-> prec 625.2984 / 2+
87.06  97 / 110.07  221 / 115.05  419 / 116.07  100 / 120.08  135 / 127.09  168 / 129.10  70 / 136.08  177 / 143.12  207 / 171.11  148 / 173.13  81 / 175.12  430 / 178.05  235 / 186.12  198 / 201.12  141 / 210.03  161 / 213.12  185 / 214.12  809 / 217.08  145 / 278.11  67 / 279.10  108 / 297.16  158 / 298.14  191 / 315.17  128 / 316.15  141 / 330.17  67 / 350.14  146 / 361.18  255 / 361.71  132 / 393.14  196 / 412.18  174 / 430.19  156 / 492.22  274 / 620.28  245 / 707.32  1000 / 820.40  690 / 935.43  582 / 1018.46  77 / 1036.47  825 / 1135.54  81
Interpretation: [+43.0058]-AVTDLSQMGER
Confidence: fairly high
Formula: C49H84N16O20S; Bond coverage: 9 of 10; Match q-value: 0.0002; Protein: Ribonuclease PH (rph, A0A0S4KVY6); Position in protein: 107-117; Protein's organism: Candidatus Nitrospira; Measured neutral mass: 1248.582 Da
Peak assignments: 87.06 a1 | 115.05 b1 | 173.13 internal-VT-CO | 175.12 y1 | 186.12 a2 | 201.12 internal-VT | 214.12 b2 | 217.08 internal-TD | 297.16 b3-H2O | 298.14 internal-VTD-H2O | 315.17 b3 | 316.15 internal-VTD | 330.17 internal-TDL | 361.18 y3 | 412.18 b4-H2O | 430.19 b4 | 492.22 y4 | 620.28 y5 | 707.32 y6 | 820.40 y7 | 935.43 y8 | 1018.46 y9-H2O | 1036.47 y9 | 1135.54 y10

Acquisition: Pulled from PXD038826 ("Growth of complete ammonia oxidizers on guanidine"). The origin of the sample is Candidatus Nitrospira inopinata. enzyme=trypsin. Which instrument and fragmentation? Q Exactive HF and HCD.